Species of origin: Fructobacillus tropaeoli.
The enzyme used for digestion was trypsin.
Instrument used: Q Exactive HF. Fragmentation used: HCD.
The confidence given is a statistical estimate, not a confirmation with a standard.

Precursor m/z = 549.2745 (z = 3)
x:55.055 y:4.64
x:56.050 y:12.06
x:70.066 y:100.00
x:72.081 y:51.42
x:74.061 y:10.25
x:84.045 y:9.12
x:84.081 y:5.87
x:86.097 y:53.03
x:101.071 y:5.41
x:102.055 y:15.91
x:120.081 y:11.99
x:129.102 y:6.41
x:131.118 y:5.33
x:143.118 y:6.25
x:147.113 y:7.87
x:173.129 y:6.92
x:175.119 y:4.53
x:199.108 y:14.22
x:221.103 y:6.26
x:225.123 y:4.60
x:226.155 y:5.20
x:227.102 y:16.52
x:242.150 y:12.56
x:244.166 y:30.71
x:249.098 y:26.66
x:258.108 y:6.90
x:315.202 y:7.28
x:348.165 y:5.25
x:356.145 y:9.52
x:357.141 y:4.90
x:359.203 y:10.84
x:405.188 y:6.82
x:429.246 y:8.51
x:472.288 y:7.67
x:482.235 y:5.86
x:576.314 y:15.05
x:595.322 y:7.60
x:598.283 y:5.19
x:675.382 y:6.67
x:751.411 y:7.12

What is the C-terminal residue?
Lysine, K.

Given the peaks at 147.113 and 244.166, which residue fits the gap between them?
gap=97.053; residue=proline (P); residue mass=97.053

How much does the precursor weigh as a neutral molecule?
Subtract 1.00728 from the m/z and multiply the result by 3: 1644.802 Da.

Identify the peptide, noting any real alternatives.
IQESGTPEEVFNAPK, 99%

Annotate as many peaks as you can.
mz,ion
70.07,imm. P
72.08,imm. V
74.06,y1(2+)
84.05,imm. E-18
84.08,imm. K-17
86.10,imm. L/I
101.07,imm. Q
102.06,imm. E
120.08,imm. F
129.10,y1-18
147.11,y1
199.11,internal TP
225.12,b2-17
226.16,y2-18
227.10,internal PE
242.15,b2
244.17,y2
258.11,internal QE
315.20,y3
356.15,internal PEE
429.25,y4
576.31,y5
598.28,b6-18
675.38,y6

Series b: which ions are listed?
b2.

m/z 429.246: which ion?
m/z 429.246 corresponds to y4, i.e. the last 4 residues (NAPK), charge 1+.